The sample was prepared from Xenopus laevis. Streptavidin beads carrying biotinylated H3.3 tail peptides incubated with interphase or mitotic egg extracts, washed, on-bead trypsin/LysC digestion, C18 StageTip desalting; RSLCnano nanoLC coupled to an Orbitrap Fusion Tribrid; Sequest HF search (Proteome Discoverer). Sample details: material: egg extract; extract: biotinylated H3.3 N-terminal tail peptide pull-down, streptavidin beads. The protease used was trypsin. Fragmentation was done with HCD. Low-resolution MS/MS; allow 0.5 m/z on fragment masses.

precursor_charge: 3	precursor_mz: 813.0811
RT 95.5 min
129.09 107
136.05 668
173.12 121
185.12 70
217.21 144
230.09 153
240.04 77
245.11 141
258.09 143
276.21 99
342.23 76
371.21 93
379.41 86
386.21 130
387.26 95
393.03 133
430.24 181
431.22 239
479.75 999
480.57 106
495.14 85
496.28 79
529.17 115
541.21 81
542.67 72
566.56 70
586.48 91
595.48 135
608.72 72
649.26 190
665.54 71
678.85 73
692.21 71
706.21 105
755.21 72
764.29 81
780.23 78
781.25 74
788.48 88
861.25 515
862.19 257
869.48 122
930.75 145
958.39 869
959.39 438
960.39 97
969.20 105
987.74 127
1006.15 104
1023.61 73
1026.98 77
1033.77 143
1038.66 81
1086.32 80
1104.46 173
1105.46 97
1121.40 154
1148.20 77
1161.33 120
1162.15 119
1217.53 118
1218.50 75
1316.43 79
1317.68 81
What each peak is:
m/z 479.75: y9++
m/z 958.39: y9
m/z 136.05: immonium Y
m/z 861.25: y8
m/z 959.39: y9 M+1
m/z 862.19: y8 M+1
m/z 431.22: y8++
m/z 430.24: y4
m/z 1104.46: b10
m/z 1121.40: y10
m/z 230.09: a3
m/z 1033.77: y18++
m/z 258.09: b3
m/z 869.48: y15++
m/z 1217.53: b11
m/z 129.09: y1-H2O
m/z 1105.46: b10 M+1
m/z 371.21: b4
m/z 764.29: y7
m/z 240.04: b3-H2O
m/z 1218.50: b11 M+1
Peptide: IGSLAEEFKELVYPPGYNPEGK (confidence 0.99)
Error: +0.1 ppm
Bond coverage: 10 of 21
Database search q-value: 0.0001
Precursor neutral mass: 2436.221 Da
Order taken from the database: I1-S3, A5-E7, F8-E10, G16-N18, P19-K22